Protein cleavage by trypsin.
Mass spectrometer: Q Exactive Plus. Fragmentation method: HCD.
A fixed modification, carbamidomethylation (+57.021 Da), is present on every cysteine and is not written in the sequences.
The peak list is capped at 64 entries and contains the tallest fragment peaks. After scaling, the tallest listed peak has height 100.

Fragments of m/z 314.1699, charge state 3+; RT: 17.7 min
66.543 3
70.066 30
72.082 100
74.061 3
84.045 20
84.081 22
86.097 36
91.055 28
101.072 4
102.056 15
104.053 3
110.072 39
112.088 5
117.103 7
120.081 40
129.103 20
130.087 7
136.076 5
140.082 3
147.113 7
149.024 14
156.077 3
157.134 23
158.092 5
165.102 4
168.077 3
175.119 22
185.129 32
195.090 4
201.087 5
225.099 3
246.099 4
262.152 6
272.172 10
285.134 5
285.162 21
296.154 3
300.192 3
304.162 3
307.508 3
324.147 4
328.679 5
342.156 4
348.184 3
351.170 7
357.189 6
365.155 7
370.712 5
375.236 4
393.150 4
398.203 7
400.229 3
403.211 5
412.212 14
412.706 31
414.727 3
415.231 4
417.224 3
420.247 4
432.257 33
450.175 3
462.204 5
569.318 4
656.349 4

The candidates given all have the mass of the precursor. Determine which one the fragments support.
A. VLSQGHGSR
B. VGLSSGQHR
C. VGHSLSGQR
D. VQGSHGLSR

D. Matches among the b and y ions: 3 for A, 1 for B, 1 for C and 9 for D.

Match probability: 99%
Ion assignments: immonium V at 72.082, immonium Q-NH3 at 84.045, immonium L/I at 86.097, immonium Q at 101.072, immonium H at 110.072, immonium R-NH3 at 112.088, y1-NH3 at 158.092, y1 at 175.119, int HG at 195.090, int SH at 225.099, y2 at 262.152, y5^2 at 285.162, y6^2 at 328.679, y7-H2O^2 at 348.184, y7^2 at 357.189, y3 at 375.236, y8-H2O^2 at 412.212, y8-NH3^2 at 412.706, y4-NH3 at 415.231, y4 at 432.257, y5 at 569.318, y6 at 656.349